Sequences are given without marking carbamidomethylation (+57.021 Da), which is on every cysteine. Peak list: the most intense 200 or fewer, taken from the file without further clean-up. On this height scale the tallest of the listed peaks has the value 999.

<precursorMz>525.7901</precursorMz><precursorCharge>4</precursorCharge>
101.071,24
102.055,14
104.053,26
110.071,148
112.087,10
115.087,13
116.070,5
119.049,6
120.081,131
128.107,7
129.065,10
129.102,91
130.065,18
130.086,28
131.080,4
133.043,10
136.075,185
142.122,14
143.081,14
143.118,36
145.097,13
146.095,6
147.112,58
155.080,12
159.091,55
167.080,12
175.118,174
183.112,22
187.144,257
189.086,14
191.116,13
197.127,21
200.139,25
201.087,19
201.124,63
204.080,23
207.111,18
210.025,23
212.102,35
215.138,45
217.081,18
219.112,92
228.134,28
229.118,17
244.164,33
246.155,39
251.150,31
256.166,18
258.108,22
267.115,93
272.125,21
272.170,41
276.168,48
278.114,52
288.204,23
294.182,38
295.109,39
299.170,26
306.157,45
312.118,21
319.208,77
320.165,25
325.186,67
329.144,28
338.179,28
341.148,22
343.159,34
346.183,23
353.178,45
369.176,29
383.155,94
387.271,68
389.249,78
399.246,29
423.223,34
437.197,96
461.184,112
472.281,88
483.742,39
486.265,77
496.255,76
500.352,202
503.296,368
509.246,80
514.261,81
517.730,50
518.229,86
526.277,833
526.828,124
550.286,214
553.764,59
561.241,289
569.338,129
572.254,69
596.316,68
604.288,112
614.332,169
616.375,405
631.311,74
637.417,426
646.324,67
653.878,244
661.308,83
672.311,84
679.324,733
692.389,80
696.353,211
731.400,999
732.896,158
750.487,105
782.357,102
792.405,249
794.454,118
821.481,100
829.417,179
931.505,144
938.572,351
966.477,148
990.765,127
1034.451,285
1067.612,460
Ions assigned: [(175.12, "y1"), (288.20, "y2"), (387.27, "y3"), (500.35, "y4"), (637.42, "y5"), (319.21, "y5^2"), (750.49, "y6"), (938.57, "y8"), (1067.61, "y9"), (399.25, "y10^3"), (215.14, "b2"), (653.88, "y11-NH3^2"), (197.13, "b2-H2O"), (369.18, "b4-H2O"), (187.14, "a2"), (244.16, "a3"), (101.07, "imm. Q"), (102.06, "imm. E"), (110.07, "imm. H"), (112.09, "imm. R-NH3"), (136.08, "imm. Y")]
Candidates, best first:
#1 TLGDYNIQKESTIHLVLR, probability 99%
Mods: none | Precursor error: -3.0 ppm | Explained intensity: 23% | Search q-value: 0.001 | Neutral mass: 2099.131 Da

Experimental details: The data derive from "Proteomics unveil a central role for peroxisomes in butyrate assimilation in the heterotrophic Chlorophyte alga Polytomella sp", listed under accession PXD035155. Source species: Polytomella sp. SAG 198.80. Experimental condition: strain: SAG 198.80; material: cells; medium: HBP medium with butyrate (1 gC/L); time: exponential growth phase. The sample was digested using trypsin. Source instrument: Q Exactive HF.